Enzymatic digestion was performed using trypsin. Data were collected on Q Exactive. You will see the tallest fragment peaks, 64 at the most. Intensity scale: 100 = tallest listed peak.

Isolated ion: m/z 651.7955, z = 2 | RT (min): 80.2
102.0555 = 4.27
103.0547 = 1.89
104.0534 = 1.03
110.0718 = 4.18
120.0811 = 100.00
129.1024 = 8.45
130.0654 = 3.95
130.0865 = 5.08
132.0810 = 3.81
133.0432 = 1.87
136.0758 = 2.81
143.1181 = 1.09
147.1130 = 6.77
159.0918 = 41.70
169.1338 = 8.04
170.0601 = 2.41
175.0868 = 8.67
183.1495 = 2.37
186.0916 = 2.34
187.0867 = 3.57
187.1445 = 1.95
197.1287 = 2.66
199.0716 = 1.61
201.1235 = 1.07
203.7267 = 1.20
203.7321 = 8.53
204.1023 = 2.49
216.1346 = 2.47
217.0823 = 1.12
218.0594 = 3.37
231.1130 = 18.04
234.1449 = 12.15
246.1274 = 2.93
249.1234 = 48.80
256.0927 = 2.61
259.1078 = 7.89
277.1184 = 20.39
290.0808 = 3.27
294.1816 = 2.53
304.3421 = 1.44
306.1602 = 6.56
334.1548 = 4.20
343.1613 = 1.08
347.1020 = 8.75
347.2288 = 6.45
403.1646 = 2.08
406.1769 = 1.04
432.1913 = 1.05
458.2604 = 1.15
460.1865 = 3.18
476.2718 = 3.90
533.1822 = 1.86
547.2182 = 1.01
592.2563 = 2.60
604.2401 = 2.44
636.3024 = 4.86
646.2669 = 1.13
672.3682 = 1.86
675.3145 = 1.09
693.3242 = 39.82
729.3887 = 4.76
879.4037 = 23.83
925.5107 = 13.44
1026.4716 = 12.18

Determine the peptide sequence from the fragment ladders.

Precursor: m/z 651.7955; charge: 2+; neutral mass: 1301.576 Da.

With water plus a proton (19.018) as the starting point, the y ladder from the C-terminus reads:
y1 147.1130: +128.0952 = K
y2 234.1449: +87.0319 = S
y3 347.2288: +113.0839 = L/I
y4 476.2718: +129.0430 = E
y5 636.3024: +160.0306 = C(+57.02)
y6 693.3242: +57.0218 = G
y7 879.4037: +186.0795 = W
y8 1026.4716: +147.0679 = F
Beyond the last y ion, up to the whole peptide (MH+): 276.11 = a gap that may be E + F (this step gives no order)

So far the sequence reads [276.11 Da]FWGC(cam)ELSK, with masses in place of the unread parts. Mass does not tell L from I, so L stands for either.

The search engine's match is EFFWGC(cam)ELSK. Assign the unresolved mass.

The gap of 276.11 is EF, calculated 276.111.
The peptide's calculated mass is 1301.575 Da.

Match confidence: very strong
Peak annotations:
147.1130	y_1
234.1449	y_2
347.2288	y_3
476.2718	y_4
636.3024	y_5
693.3242	y_6
879.4037	y_7
1026.4716	y_8
277.1184	b_2
129.1024	y_1-H2O
130.0865	y_1-NH3
216.1346	y_2-H2O
458.2604	y_4-H2O
675.3145	y_6-H2O
259.1078	b_2-H2O
406.1769	b_3-H2O
592.2563	b_4-H2O
102.0555	a_1
249.1234	a_2
201.1235	int(LS)
218.0594	int(GC(cam))
290.0808	int(C(cam)E)
306.1602	int(FW-CO)
334.1548	int(FW)
347.1020	int(GC(cam)E)
403.1646	int(C(cam)EL)
460.1865	int(GC(cam)EL)
533.1822	int(WGC(cam)E)
120.0811	imm(F)
133.0432	imm(C(cam))
159.0918	imm(W)
Looks chimeric with: C(cam)IDTGGPITIPVGPETLGR, charge 3, m/z 651.68; its peaks: b_5 547.2182, b_6 604.2401, y_6 672.3682, y_7 729.3887, y_9 925.5107